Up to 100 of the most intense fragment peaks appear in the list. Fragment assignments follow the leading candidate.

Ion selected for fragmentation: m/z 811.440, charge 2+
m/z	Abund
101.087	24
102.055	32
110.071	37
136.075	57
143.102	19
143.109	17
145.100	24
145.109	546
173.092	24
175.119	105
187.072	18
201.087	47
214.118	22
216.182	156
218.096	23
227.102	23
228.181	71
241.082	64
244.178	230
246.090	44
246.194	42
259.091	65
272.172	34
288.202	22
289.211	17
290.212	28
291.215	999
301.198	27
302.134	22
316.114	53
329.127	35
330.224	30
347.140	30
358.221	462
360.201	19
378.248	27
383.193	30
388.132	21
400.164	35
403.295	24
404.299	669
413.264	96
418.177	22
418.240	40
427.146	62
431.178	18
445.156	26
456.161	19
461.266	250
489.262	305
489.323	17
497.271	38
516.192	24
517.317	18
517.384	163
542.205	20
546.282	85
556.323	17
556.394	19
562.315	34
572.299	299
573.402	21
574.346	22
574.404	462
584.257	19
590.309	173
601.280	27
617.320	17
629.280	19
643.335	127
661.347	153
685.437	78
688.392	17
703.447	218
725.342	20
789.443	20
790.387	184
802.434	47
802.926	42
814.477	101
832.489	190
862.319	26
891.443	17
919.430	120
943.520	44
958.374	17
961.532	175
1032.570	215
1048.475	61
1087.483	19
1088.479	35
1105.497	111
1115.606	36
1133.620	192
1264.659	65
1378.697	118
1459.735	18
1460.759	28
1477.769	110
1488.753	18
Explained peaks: y1 +K[iTRAQ4plex] at 291.215, y2 +L at 404.299, y3 +L at 517.384, y4 +G at 574.404, y5 +E at 703.447, y6 +E at 832.489, y7 +E at 961.532, y8 +A at 1032.570, y9 +T at 1133.620, y10 +M at 1264.659, y11 +N at 1378.697, b1 +[iTRAQ4plex]-V at 244.178, b2 +N at 358.221, b3 +M at 489.262, b4 +T at 590.309, b5 +A at 661.347, b6 +E at 790.387, b7 +E at 919.430, b8 +E at 1048.475, b9 +G at 1105.497, y4-H2O at 556.394, y5-H2O at 685.437, y6-H2O at 814.477, y7-H2O at 943.520, y9-H2O at 1115.606, b4-H2O at 572.299, b5-H2O at 643.335, b9-H2O at 1087.483, b9-NH3 at 1088.479, a1 at 216.182, a2 at 330.224, a3 at 461.266, a4 at 562.315, a7 at 891.443, precursor-H2O++ at 802.434, precursor-NH3++ at 802.926, int(TA) at 173.092, int(EG) at 187.072, int(AE) at 201.087, int(NM-CO) at 218.096, int(EE-H2O) at 241.082, int(NM) at 246.090, int(EE) at 259.091, int(TAE) at 302.134, int(EEG) at 316.114, int(NMT-H2O) at 329.127, int(NMT) at 347.140, int(EEE) at 388.132, int(NMTA) at 418.177, int(TAEE) at 431.178, int(EEEG) at 445.156, Imm-E at 102.055, cleaved tag at 145.109
Peptide: [iTRAQ4plex]-VNMTAEEEGLLK[iTRAQ4plex]
Certainty: 99%
Mods: an iTRAQ 4-plex tag on the N-terminus and an iTRAQ 4-plex tag on K12
Intensity explained: 83%
Backbone bonds with an ion: 11 of 11
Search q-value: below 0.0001
Protein match: L-lactate dehydrogenase C chain (Ldhc, P00342)
Order not fixed by the main ion series: none

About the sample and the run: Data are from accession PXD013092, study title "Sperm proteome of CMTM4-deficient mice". Sample species: Mus musculus. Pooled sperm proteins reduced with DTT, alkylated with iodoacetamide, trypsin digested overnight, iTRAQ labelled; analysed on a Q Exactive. Sample conditions: material: sperm; itraq mix: Cmtm4 knockout and wild type. The proteins had been digested by trypsin. Instrument = Q Exactive.